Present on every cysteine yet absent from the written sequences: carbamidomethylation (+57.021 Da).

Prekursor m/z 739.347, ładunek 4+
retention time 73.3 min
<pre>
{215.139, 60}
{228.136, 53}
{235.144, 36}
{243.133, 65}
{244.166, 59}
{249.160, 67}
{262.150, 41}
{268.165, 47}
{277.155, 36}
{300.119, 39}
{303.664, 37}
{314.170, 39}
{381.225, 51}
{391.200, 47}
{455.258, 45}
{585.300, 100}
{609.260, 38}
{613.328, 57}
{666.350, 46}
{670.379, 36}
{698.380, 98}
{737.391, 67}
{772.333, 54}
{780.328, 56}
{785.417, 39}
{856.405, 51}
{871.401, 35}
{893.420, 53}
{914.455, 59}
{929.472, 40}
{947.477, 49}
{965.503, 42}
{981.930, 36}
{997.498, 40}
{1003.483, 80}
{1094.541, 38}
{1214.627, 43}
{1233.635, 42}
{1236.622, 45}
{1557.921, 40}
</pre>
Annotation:
ion	m/z
b5	585.300
y5	613.328
b6	698.380
b7	785.417
b8	914.455
b9-18	997.498
Peptide call: ERDALLSETAFSM[Oxidation]NSTEENSLSHLEK
Reliability: 60%
Competing matches: another sequence or form [40%]
Observed mass: 2953.359 Da

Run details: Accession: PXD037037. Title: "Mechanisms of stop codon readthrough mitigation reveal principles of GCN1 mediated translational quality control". The study's record names Caenorhabditis elegans and Homo sapiens. Proteolysis: trypsin. Spectra from Q Exactive HF, fragmentation method HCD.